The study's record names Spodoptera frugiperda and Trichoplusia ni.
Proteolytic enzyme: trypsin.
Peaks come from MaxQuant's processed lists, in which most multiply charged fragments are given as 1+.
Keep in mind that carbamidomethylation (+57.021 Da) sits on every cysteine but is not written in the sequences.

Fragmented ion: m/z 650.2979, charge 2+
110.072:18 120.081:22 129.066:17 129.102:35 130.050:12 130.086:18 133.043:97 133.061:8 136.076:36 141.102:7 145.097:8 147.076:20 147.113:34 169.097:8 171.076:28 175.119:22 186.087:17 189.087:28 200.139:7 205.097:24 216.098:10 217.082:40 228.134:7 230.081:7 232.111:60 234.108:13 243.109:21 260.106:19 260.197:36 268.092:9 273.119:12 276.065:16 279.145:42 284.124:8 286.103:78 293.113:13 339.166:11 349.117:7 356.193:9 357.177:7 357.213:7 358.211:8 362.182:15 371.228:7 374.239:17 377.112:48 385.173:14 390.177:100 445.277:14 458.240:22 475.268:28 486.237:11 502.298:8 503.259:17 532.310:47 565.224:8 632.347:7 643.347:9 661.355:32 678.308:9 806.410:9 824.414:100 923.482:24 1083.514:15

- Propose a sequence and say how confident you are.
  TDCVYEGTNIK
Certainty: 0.99

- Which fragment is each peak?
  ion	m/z
y1-H2O	129.102
y1-NH3	130.086
Imm-C(cam)	133.043
Imm-Y	136.076
y1	147.113
a2	189.087
b2	217.082
y2	260.197
internal GTN	273.119
a3	349.117
y3-NH3	357.213
y3	374.239
b3	377.112
y5	532.310
y6-H2O	643.347
y6	661.355
y7-H2O	806.410
y7	824.414
y8	923.482
y9	1083.514

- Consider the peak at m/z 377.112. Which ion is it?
  The ion b3 gives the peak at m/z 377.112; it corresponds to the first 3 residues (TDC), charge 1+.

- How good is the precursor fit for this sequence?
  The mass error is 0.0 ppm, as the calculated m/z is 650.2979.